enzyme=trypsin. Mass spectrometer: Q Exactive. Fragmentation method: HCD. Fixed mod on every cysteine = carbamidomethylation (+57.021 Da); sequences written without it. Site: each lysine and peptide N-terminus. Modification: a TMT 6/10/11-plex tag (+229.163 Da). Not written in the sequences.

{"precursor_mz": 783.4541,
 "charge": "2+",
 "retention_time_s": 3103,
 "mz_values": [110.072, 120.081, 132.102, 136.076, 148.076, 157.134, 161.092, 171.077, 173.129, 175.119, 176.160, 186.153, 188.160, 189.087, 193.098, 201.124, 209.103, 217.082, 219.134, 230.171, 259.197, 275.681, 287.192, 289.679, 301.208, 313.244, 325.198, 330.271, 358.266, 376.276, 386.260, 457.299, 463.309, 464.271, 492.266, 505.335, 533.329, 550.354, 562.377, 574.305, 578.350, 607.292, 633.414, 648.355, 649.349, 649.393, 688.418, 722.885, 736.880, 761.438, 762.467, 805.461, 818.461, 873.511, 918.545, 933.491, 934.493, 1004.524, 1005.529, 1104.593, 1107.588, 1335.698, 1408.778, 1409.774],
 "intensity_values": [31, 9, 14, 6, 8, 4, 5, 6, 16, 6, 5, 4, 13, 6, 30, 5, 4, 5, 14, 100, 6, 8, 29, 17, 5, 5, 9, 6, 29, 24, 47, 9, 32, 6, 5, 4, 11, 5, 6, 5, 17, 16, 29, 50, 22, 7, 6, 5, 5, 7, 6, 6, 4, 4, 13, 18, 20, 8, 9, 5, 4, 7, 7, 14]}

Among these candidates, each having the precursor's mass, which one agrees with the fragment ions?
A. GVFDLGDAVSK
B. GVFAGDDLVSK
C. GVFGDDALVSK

Select A (GVFDLGDAVSK).

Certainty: 0.99
Peak annotations:
376.276  y1
463.309  y2
562.377  y3
633.414  y4
805.461  y6
918.545  y7
287.192  b1
386.260  b2
533.329  b3
648.355  b4
761.438  b5
818.461  b6
933.491  b7
1004.524  b8
259.197  a1
358.266  a2
505.335  a3
120.081  immonium F
230.171  intact tag
934.493  b7 M+1
1005.529  b8 M+1